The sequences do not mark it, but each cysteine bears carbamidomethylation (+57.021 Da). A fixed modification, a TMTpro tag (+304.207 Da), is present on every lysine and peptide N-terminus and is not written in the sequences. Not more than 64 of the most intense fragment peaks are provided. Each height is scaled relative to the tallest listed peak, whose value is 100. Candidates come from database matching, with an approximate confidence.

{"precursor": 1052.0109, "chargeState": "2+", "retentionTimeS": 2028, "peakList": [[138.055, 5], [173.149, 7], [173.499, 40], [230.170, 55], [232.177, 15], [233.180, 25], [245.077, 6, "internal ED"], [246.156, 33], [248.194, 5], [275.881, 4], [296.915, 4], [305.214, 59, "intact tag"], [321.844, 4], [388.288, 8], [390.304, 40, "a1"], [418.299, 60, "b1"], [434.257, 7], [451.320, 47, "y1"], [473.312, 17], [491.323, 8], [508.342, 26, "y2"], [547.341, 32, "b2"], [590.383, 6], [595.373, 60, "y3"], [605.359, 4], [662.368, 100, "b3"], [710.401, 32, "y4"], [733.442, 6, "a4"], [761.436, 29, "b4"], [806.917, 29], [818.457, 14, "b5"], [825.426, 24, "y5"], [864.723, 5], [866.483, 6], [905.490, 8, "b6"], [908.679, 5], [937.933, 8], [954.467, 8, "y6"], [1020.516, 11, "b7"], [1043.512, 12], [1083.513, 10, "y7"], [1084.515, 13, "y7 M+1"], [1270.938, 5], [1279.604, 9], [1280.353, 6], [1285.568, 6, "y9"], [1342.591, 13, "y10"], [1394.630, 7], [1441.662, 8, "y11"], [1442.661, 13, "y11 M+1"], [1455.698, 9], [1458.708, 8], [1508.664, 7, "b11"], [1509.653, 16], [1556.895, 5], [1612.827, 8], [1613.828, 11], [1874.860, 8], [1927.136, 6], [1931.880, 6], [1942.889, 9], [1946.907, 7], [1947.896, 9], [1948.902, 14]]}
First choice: IEDVGSDEEDDSGK
Assignment confidence: 0.99
Other possibilities: none
Modifications: only the fixed ones | Molecular formula: C74[13C]14H141N17[15N]4O37 | Theoretical neutral mass: 2102.0148 Da | Precursor mass error: -3.6 ppm | Matched intensity: 58% | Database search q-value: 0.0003

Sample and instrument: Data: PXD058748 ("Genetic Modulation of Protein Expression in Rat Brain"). The biological source of the sample is Rattus norvegicus. Digested with trypsin. The measurements used Orbitrap Fusion as the mass spectrometer and HCD for fragmentation.